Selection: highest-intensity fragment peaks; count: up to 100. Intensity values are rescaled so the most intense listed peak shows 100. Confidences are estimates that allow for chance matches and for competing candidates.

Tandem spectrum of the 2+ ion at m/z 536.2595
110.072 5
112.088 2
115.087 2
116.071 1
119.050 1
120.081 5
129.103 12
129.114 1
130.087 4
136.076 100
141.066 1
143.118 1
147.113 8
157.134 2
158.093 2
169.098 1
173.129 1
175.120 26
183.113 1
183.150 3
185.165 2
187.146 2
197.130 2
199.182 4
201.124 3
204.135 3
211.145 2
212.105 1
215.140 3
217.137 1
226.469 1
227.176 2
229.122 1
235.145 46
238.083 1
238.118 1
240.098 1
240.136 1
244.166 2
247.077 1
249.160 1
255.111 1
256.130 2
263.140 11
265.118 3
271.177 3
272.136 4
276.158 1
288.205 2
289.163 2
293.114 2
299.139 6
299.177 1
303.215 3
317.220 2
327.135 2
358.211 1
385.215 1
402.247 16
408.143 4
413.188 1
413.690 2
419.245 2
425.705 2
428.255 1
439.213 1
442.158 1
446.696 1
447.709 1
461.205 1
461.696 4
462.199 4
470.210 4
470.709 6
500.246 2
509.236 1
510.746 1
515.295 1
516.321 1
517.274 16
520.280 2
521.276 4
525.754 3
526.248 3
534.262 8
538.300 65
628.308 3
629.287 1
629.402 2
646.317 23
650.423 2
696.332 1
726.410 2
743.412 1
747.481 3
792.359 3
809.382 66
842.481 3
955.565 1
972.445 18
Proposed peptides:
* VYYEDLNR, firm
PTMs: none | Calculated monoisotopic mass: 1070.5033 Da | Mass error: +1.1 ppm | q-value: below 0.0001 | Observed mass: 1070.504 Da
Ion assignments: immonium R-NH3 = 112.088; immonium R = 129.114; immonium Y = 136.076; y1-NH3 = 158.093; y1 = 175.120; a2 = 235.145; b2 = 263.140; internal-YE-CO = 265.118; y2-NH3 = 272.136; y2 = 289.163; internal-YE = 293.114; internal-YY-CO = 299.139; internal-YY = 327.135; y3 = 402.247; internal-YED = 408.143; y4-NH3 = 500.246; y4 = 517.274; y5-H2O = 628.308; y5-NH3 = 629.287; y5 = 646.317; y6-NH3 = 792.359; y6 = 809.382; y7 = 972.445

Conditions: Digestion was done with trypsin. Fragmentation: HCD.